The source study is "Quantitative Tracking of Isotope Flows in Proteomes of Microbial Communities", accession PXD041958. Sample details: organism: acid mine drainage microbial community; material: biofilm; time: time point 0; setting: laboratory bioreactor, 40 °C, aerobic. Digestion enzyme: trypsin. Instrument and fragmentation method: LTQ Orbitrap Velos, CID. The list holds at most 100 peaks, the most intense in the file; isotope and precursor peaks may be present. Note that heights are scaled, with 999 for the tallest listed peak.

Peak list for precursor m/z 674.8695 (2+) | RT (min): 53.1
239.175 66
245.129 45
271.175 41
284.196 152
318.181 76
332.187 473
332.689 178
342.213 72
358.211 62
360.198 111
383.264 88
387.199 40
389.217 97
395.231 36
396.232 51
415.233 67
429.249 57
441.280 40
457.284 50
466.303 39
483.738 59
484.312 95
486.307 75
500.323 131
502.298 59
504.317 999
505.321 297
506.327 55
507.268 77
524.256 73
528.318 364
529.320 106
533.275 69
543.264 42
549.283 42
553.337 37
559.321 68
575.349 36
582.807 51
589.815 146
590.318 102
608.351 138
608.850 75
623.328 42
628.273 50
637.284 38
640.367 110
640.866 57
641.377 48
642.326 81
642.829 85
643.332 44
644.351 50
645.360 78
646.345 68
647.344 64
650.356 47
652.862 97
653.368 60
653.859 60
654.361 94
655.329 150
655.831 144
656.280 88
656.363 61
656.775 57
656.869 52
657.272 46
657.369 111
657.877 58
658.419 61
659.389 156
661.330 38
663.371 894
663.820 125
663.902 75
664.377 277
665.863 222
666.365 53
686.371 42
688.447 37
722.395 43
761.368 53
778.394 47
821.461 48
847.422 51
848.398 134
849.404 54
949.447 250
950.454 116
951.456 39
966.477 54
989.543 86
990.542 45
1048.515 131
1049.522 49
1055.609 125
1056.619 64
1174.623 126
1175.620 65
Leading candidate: AVIVTSDFRGGAR, probability 99%
Formula: C58H97N19O18
Monoisotopic mass: 1347.7259 Da
Precursor mass error: -1.1 ppm
Cleavages seen: 8 of 12
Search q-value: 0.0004
Observed mass: 1347.724 Da
Order not fixed by the main ion series: A1-V2, F8-R9, G10-A12
Peak annotations: 360.198 is y4+, 663.371 is y6+ +FR, 332.187 is y6++, 778.394 is y7+ +D, 966.477 is y9+ +TS, 483.738 is y9++, 533.275 is y10++ +V, 589.815 is y11++ +I, 284.196 is b3+ +AVI, 383.264 is b4+ +V, 484.312 is b5+ +T, 686.371 is b7+ +SD, 989.543 is b9+ +FR, 1174.623 is b12+ +GGA, 646.345 is y6-NH3+, 761.368 is y7-NH3+, 847.422 is y8-H2O+, 848.398 is y8-NH3+, 949.447 is y9-NH3+, 1048.515 is y10-NH3+, 466.303 is b5-H2O+, 553.337 is b6-H2O+, 665.863 is prec-H2O++, 332.689 is y6++ isotope, 590.318 is y11++ isotope, 664.377 is y6+ isotope, 666.365 is prec-H2O++ isotope, 849.404 is y8-NH3+ isotope, 950.454 is y9-NH3+ isotope, 951.456 is y9-NH3+ 2nd isotope, 990.542 is b9+ isotope, 1049.522 is y10-NH3+ isotope, 1175.620 is b12+ isotope